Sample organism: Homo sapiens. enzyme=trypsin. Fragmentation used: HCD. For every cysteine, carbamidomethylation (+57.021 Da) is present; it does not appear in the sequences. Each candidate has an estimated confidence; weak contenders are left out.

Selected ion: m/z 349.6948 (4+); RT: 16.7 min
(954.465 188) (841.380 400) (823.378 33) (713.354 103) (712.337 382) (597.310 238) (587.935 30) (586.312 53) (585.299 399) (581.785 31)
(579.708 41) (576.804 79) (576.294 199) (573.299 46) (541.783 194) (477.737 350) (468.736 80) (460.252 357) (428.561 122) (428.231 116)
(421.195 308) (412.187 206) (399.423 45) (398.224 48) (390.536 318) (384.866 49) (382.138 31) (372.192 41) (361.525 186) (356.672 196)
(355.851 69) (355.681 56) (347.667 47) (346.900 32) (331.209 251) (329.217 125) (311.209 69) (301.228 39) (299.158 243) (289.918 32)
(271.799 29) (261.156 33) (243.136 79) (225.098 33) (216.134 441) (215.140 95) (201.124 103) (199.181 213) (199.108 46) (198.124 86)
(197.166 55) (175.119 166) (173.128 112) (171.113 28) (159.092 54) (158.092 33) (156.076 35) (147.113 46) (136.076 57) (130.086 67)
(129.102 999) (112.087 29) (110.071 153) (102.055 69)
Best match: IISKIEN(deam)HEGVR (prob. 0.99)
Modified residues: deamidation on N7; Chemical formula: C60H102N18O20; Theoretical neutral mass: 1394.7518 Da; Error: -1.2 ppm; Matched intensity: 74%; From protein: Pyruvate kinase PKM (PKM, P14618); Position in protein: 267-278; Organism: Homo sapiens; Measured neutral mass: 1394.750 Da; Residues the ladder does not order: G10-V11
Peak annotations: {"102.055": "immonium E", "110.071": "immonium H", "112.087": "immonium R-NH3", "158.092": "y(1)-NH3", "173.128": "int IS-CO", "175.119": "y(1)", "198.124": "int SK-H2O", "199.181": "a(2)", "201.124": "int IS", "215.140": "int IE-CO", "216.134": "int SK", "243.136": "int IE", "299.158": "y(5) 2+", "311.209": "int ISK-H2O", "329.217": "int ISK", "331.209": "y(3)", "347.667": "y(6)-H2O 2+", "356.672": "y(6) 2+", "361.525": "y(9) 3+", "382.138": "int EN(deam)H", "390.536": "y(10) 3+", "412.187": "y(7)-H2O 2+", "421.195": "y(7) 2+", "428.231": "y(11) 3+", "428.561": "y(11) 3+ iso1", "460.252": "y(4)", "468.736": "y(8)-H2O 2+", "477.737": "y(8) 2+", "541.783": "y(9) 2+", "576.294": "y(10)-H2O 2+", "585.299": "y(10) 2+", "597.310": "y(5)", "712.337": "y(6)", "823.378": "y(7)-H2O", "841.380": "y(7)", "954.465": "y(8)"}